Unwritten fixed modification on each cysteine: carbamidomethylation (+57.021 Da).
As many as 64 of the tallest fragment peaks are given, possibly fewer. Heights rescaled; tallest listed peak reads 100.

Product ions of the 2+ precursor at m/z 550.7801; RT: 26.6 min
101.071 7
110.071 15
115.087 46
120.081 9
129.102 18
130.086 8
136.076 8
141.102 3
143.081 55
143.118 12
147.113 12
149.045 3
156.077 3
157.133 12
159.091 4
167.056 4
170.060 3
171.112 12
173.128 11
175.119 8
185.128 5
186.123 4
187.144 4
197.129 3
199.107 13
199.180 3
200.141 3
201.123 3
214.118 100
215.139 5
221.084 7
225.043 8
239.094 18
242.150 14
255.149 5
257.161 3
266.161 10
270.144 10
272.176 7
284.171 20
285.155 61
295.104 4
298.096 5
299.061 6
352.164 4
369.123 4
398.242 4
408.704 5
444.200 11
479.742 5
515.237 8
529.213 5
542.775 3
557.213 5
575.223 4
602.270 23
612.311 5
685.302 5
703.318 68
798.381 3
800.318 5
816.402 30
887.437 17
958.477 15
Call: [+43.0058]-VAAITSACHK [high, 99%]
Modified residues: carbamylation on the N-terminus
Formula: C45H77N15O15S
Monoisotopic mass: 1099.5444 Da
Intensity explained: 72%
Backbone bonds with an ion: 9 of 9
From protein: Protein S100-P (S100P, P25815)
Protein positions: 78-87
Precursor neutral mass: 1099.546 Da
Peak assignments:
| m/z | ion |
|---|---|
| 110.07 | imm. H |
| 115.09 | a1 |
| 129.10 | y1-H2O |
| 130.09 | y1-NH3 |
| 143.08 | b1 |
| 147.11 | y1 |
| 157.13 | internal AI-CO |
| 185.13 | internal AI |
| 186.12 | a2 |
| 187.14 | internal IT-CO |
| 197.13 | internal IT-H2O |
| 214.12 | b2 |
| 215.14 | internal IT |
| 257.16 | a3 |
| 266.16 | y2-H2O |
| 284.17 | y2 |
| 285.16 | b3 |
| 298.10 | internal CH |
| 352.16 | y6 2+ |
| 398.24 | b4 |
| 408.70 | y7 2+ |
| 444.20 | y3 |
| 479.74 | y9 2+ |
| 515.24 | y4 |
| 602.27 | y5 |
| 685.30 | y6-H2O |
| 703.32 | y6 |
| 816.40 | y7 |
| 887.44 | y8 |
| 958.48 | y9 |

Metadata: In terms of species, the sample is from Homo sapiens. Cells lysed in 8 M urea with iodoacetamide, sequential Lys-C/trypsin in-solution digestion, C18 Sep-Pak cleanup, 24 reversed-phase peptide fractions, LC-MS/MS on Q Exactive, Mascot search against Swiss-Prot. Experimental condition: run type: fraction series; strain: HCCLM3; material: cells; health: hepatocellular carcinoma; method: Q Exactive, data-dependent LC-MS/MS. Method used for fragmentation: HCD.